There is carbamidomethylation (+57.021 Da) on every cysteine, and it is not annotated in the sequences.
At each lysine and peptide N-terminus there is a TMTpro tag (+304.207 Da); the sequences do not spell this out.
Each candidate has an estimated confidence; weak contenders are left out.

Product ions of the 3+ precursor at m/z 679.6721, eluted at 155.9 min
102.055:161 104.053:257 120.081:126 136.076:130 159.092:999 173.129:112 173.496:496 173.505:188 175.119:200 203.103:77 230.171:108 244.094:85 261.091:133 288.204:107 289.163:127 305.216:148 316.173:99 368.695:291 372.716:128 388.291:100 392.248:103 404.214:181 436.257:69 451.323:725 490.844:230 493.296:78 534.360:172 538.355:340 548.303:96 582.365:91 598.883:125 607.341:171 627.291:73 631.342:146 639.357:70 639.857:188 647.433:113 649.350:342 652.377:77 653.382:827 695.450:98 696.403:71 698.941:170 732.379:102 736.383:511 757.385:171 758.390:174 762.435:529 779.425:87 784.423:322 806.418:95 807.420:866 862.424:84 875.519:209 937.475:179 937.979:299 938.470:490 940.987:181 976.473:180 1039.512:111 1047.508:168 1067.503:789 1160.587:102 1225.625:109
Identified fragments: {"451.32": "y1", "538.36": "y2", "653.38": "y3", "784.42": "y4", "392.25": "b1", "493.30": "b2", "607.34": "b3", "736.38": "b4", "807.42": "b5", "938.47": "b6", "1067.50": "b7", "779.43": "a5", "1039.51": "a7", "244.09": "internal NE", "261.09": "internal ME", "102.06": "Imm-E", "104.05": "Imm-M", "159.09": "Imm-W", "305.22": "whole tag"}
Leading candidate: STNEAMEWMN[Deamidated]SK
How sure: 99%
Mods: deamidation on N10; Formula: C74[13C]14H139N17[15N]4O29S2; Theoretical neutral mass: 2035.9840 Da; Precursor mass error: +5.1 ppm; Source protein: Heat shock 70 kDa protein 4 (Hspa4, Q61316); Location: 738-749; Residues the ladder does not order: none

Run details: Origin (species): Mus musculus. Protein digestion was performed with trypsin. Acquired on Orbitrap Fusion with HCD.